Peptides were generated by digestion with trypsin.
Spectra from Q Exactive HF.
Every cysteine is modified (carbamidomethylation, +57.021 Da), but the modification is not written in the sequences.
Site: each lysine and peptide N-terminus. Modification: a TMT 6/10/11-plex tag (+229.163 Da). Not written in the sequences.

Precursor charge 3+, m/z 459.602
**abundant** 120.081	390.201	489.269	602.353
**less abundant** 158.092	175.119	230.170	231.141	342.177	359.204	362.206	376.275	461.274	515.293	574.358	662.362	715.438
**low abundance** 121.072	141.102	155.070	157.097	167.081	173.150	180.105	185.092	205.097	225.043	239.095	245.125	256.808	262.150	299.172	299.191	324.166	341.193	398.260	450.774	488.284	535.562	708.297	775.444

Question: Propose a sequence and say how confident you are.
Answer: {"CVLIFGVPSR": "near certain, 99%"}

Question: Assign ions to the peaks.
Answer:
175.119 y1+ +R
262.150 y2+ +S
359.204 y3+ +P
180.105 y3++
515.293 y5+ +GV
662.362 y6+ +F
775.444 y7+ +I
390.201 b1+ +C
489.269 b2+ +V
602.353 b3+ +L
715.438 b4+ +I
158.092 y1-NH3+
245.125 y2-NH3+
341.193 y3-H2O+
342.177 y3-NH3+
362.206 a1+
461.274 a2+
574.358 a3+
157.097 int(GV)
167.081 int(PS-H2O)
185.092 int(PS)
205.097 int(FG)
120.081 immonium F
230.170 cleaved tag

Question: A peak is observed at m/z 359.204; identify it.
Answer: The peak at m/z 359.204 comes from y3+, that is, the last 3 residues (PSR), charge 1+.

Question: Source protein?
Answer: Delta-aminolevulinic acid dehydratase (Alad, P10518), residues 75 to 84.

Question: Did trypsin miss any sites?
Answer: No, none.

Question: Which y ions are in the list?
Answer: y1, y2, y3, y5, y6 and y7.